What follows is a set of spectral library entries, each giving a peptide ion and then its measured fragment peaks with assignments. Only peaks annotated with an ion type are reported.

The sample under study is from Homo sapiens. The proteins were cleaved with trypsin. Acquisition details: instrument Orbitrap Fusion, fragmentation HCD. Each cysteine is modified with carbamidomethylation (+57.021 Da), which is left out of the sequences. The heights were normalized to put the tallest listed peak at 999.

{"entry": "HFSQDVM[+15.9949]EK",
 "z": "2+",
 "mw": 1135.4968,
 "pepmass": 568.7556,
 "mz": [110.071, 285.134, 257.139, 852.376, 536.756, 935.444, 788.379, 999.443, 615.252, 458.259, 522.257, 714.321, 276.155, 559.751, 686.326, 797.354, 423.191, 637.287, 147.112, 861.349, 331.124, 359.191, 129.102, 696.305, 500.224],
 "height": [999, 997, 877, 704, 699, 641, 633, 555, 343, 227, 223, 197, 191, 115, 105, 97, 90, 89, 88, 76, 70, 68, 66, 66, 65],
 "annotation": ["immonium H", "b2", "a2", "y7", "prec-CH4SO 2+", "y8-CH4SO", "y7-CH4SO", "y8", "b5", "y4-CH4SO", "y4", "b6", "y2", "prec-H2O 2+", "a6", "b7-CH4SO", "y3", "y5", "y1", "b7", "internal SQD", "y3-CH4SO", "y1-H2O", "b6-H2O", "b4"]}
Est. probability: 0.99

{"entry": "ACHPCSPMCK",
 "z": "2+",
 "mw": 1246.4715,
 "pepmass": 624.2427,
 "mz": [879.351, 369.134, 110.071, 615.237, 535.236, 307.143, 508.708, 941.342, 622.267, 782.299, 713.246, 499.703, 573.214, 133.043, 147.113, 440.180, 998.399, 1016.416, 232.074, 345.122, 129.102, 289.132, 695.237, 389.130, 733.249, 351.123, 298.095, 1101.374, 405.654, 130.085, 258.090, 861.338, 290.118, 438.184, 604.259, 913.343, 235.118, 626.218, 204.079, 476.161],
 "height": [999, 299, 298, 280, 248, 225, 198, 162, 143, 111, 101, 96, 82, 80, 79, 75, 73, 71, 52, 52, 50, 48, 47, 45, 45, 45, 41, 41, 41, 38, 35, 34, 32, 21, 21, 19, 19, 18, 18, 17],
 "annotation": ["y7", "b3", "immonium H", "prec-H2O 2+", "y4", "y2", "y8 2+", "b8", "y5", "y6", "b6", "y8-H2O 2+", "internal PCSPM", "immonium C(cam)", "y1", "y7 2+", "y8-H2O", "y8", "b2", "internal PCS", "y1-H2O", "y2-H2O", "b6-H2O", "internal PMC", "internal PCSPMC", "b3-H2O", "internal CH", "b9", "b7 2+", "y1-NH3", "internal PC", "y7-H2O", "y2-NH3", "y3", "y5-H2O", "a8", "internal HP", "b5", "a2", "internal CSPM"]}
Est. probability: 0.99

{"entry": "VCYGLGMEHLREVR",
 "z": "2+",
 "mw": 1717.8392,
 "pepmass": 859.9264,
 "mz": [274.187, 851.416, 175.119, 1109.550, 1445.663, 260.106, 1442.720, 1417.671, 1279.656, 809.473, 792.445, 850.920, 1516.739, 730.378, 1545.737, 801.878, 1544.728, 810.392, 921.492, 1222.635, 381.122, 1126.573, 721.865, 480.192, 232.111, 403.228, 655.384, 648.846, 1047.441, 136.075, 542.304, 563.792, 1052.529, 1459.740, 1296.682, 1317.622, 1316.622, 555.280, 640.832, 640.332, 773.369, 559.331, 772.870],
 "height": [999, 895, 611, 590, 537, 490, 335, 316, 296, 262, 254, 237, 234, 233, 219, 215, 207, 198, 193, 188, 175, 163, 155, 154, 147, 143, 129, 119, 117, 110, 109, 104, 102, 91, 90, 85, 84, 80, 73, 72, 71, 39, 39],
 "annotation": ["y2", "prec-NH3 2+", "y1", "y9-NH3", "b12", "b2", "y12-NH3", "a12", "y11-NH3", "y6", "y6-NH3", "prec-H2O 2+", "a13", "y12 2+", "b13 13C", "y13-NH3 2+", "b13", "y13 2+", "y7-NH3", "y10-NH3", "internal CYG", "y9", "y12-NH3 2+", "b4", "a2", "y3", "y5-NH3", "y11 2+", "b9", "immonium Y", "y4-NH3", "y9 2+", "y8-NH3", "y12", "y11", "b11 13C", "b11", "y9-NH3 2+", "y11-NH3 2+ 13C", "y11-NH3 2+", "b13 2+ 13C", "y4", "b13 2+"]}
Est. probability: 0.99

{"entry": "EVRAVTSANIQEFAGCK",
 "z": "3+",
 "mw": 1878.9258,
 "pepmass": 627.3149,
 "mz": [928.484, 711.312, 839.371, 822.344, 582.269, 814.441, 364.165, 435.201, 743.403, 1013.570, 725.393, 307.143, 1041.566, 786.444, 821.358, 1066.493, 900.493, 411.184, 555.324, 656.373, 952.452, 693.307, 120.081, 638.365, 521.288, 527.329, 147.112, 258.107, 723.365, 910.479, 464.745, 398.717, 1049.480, 537.315, 129.102, 242.149, 796.430, 273.119, 186.087, 159.076, 405.177, 576.804, 201.123],
 "height": [999, 419, 400, 333, 329, 303, 225, 210, 148, 137, 113, 111, 108, 108, 97, 94, 90, 89, 88, 88, 87, 86, 86, 75, 48, 43, 42, 40, 38, 36, 25, 20, 20, 20, 19, 19, 19, 19, 16, 16, 16, 16, 15],
 "annotation": ["b9", "y6", "y7", "y7-NH3", "y5", "b8", "y3", "y4", "b7", "a10", "b7-H2O", "y2", "b10", "a8", "y7-H2O", "y9", "a9", "y7-H2O 2+", "b5", "b6", "y8", "y6-H2O", "immonium F", "b6-H2O", "b10 2+", "a5", "y1", "internal QE", "b13 2+", "b9-H2O", "b9 2+", "b8-H2O 2+", "y9-NH3", "b5-H2O", "y1-H2O", "internal IQ", "b8-H2O", "internal SAN", "internal AN", "internal SA", "internal QEF", "b11-NH3 2+", "a2"]}
Est. probability: 0.99